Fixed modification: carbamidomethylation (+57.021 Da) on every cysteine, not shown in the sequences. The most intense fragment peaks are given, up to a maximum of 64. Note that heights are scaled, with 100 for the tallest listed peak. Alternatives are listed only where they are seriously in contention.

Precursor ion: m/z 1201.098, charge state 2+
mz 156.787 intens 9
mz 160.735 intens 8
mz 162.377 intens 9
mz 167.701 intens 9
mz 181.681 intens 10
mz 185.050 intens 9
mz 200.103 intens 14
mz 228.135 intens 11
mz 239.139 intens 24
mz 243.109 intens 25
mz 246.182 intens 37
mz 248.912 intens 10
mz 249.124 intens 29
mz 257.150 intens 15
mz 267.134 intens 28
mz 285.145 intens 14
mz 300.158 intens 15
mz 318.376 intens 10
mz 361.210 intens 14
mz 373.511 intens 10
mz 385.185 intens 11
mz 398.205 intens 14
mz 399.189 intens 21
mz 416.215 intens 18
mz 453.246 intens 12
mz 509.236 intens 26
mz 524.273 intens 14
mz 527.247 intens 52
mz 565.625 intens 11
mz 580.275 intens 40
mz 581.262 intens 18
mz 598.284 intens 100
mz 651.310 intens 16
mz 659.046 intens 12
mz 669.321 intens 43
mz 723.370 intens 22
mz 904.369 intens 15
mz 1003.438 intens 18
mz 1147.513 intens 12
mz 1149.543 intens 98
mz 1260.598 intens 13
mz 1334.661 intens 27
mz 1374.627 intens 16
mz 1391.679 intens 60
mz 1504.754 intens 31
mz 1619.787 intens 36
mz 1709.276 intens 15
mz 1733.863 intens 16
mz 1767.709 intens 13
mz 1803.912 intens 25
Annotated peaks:
- 246.182: y2 +VK
- 361.210: y3 +D
- 524.273: y4 +Y
- 723.370: y6 +AQ
- 1149.543: y10
- 1334.661: y12 +GK
- 1391.679: y13 +G
- 1504.754: y14 +L
- 1619.787: y15 +D
- 1803.912: y17 +AI
- 285.145: b2 +(+42.01)-EL
- 399.189: b3 +N
- 527.247: b4 +Q
- 598.284: b5 +A
- 669.321: b6 +A
- 267.134: b2-H2O
- 509.236: b4-H2O
- 580.275: b5-H2O
- 581.262: b5-NH3
- 651.310: b6-H2O
- 257.150: a2
- 200.103: internal-QA
- 228.135: internal-LN
- 243.109: internal-NQ
- 300.158: internal-AID
- 385.185: internal-NQAA
Top candidate: (+42.01)-ELNQAAIDLGGKPEEAAQYDVK
Probability: 0.90
Modifications: acetylation on the N-terminus | Monoisotopic mass: 2400.1809 Da | Explained intensity: 72% | Protein: Hypothetical lipoprotein (Fjoh_1407, A5FK33) | Position in protein: 109-130 | Species: Flavobacterium johnsoniae | Observed mass: 2400.181 Da

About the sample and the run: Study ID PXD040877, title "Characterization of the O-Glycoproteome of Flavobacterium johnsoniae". This sample is of Flavobacterium johnsoniae UW101 origin. Recorded for this sample: strain: UW101; extract: SDS-PAGE gel bands, trypsin digest. Proteins were cut into peptides with trypsin. What were the spectra measured on? Orbitrap Fusion Lumos.